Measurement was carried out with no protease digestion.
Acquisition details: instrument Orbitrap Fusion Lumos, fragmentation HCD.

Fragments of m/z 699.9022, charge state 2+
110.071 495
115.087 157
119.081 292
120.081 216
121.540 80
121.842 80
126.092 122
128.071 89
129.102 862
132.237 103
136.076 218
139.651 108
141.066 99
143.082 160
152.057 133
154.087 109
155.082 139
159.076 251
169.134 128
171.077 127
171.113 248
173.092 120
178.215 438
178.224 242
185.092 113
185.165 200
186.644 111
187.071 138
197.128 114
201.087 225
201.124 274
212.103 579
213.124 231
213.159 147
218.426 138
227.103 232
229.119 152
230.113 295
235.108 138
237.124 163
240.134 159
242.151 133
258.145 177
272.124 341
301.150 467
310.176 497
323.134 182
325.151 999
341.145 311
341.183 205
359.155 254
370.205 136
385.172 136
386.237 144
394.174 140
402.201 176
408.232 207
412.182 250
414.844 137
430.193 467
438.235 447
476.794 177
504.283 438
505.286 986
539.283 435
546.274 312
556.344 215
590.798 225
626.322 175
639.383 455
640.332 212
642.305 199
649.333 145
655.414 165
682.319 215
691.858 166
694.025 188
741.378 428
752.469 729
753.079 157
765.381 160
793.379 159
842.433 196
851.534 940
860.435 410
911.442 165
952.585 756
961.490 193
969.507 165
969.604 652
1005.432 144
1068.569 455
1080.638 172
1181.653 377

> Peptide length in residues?
It has 15 residues.

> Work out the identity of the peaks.
119.081 y1+ +T-(-0.98); 969.604 y10+; 159.076 b2+ +AS; 230.113 b3+ +A; 301.150 b4+ +A; 430.193 b5+ +E; 969.507 b11+; 1068.569 b12+ +V; 1181.653 b13+ +L; 952.585 y10-NH3+; 476.794 y10-NH3++; 1080.638 y11-H2O+; 141.066 b2-H2O+; 212.103 b3-H2O+; 412.182 b5-H2O+; 402.201 a5+; 272.124 internal AAE; 341.183 internal PVGS; 359.155 internal SAAE; 386.237 internal SKAV

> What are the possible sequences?
ASAAEPVGSKAVLVT-(-0.98) (0.99)

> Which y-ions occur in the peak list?
y1 and y10.